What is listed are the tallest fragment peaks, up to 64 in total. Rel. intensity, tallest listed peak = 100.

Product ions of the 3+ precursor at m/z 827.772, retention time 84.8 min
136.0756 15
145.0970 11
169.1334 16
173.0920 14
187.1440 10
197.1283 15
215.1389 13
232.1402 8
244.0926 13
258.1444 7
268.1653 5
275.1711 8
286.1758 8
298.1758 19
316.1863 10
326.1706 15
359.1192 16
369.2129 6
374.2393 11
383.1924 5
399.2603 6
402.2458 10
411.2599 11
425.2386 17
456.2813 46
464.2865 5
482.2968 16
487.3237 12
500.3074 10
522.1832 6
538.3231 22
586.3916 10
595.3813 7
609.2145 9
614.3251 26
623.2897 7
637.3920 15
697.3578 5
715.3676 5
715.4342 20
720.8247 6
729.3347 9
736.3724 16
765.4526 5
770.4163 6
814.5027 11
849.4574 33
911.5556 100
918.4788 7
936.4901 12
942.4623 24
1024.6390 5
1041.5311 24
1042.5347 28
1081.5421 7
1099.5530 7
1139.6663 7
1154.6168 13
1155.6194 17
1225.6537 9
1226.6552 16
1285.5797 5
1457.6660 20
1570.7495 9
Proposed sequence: TAAQNHLLSYNEDIPVEVLVQK
Confidence in the match: 99%
Monoisotopic mass: 2480.2911 Da
Matched intensity: 61%
Backbone bonds with an ion: 15 of 21
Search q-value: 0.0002
Source protein: Proteasome subunit alpha type 4 (A0A0F7SEA8)
Ion assignments:
| m/z | ion |
|---|---|
| 911.5556 | y8+ |
| 456.2813 | y8++ |
| 849.4574 | b8+ |
| 538.3231 | internal PVEVL |
| 1457.6660 | b13+ |
| 715.4342 | y6+ |
| 425.2386 | internal DIPV |
| 169.1334 | internal PV-CO |
| 736.3724 | b7+ |
| 359.1192 | internal NED |
| 326.1706 | internal DIP |
| 136.0756 | imm. Y |
| 637.3920 | internal PVEVLV |
| 197.1283 | internal PV |
| 173.0920 | b2+ |
| 244.0926 | internal NE |
| 487.3237 | y4+ |
| 936.4901 | b9+ |
| 374.2393 | y3+ |
| 145.0970 | a2+ |
| 814.5027 | y7+ |
| 586.3916 | y5+ |
| 729.3347 | b13++ |
| 1570.7495 | b14+ |
| 275.1711 | y2+ |
| 1081.5421 | b10-H2O+ |
| 1139.6663 | y10+ |
| 1099.5530 | b10+ |
| 918.4788 | b9-H2O+ |
| 258.1444 | y2-NH3+ |
| 623.2897 | b6+ |
| 720.8247 | b13-NH3++ |
| 522.1832 | internal YNED |
| 1024.6390 | y9+ |
Probable co-eluting peptide: TLTIAIVDGGVPDAVGR (2+, m/z 827.46): b2+ 215.1389, y2+ 232.1402, b3+ 316.1863, y4+ 402.2458, b5+ 500.3074, y6+ 614.3251, y8+ 770.4163, y10+ 942.4623, y11+ 1041.5311, y12+ 1154.6168, y13+ 1225.6537

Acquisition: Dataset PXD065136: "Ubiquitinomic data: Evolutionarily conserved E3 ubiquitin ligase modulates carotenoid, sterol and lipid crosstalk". Species: Phaffia rhodozyma. Protease: trypsin. Acquisition: HCD on Q Exactive HF-X.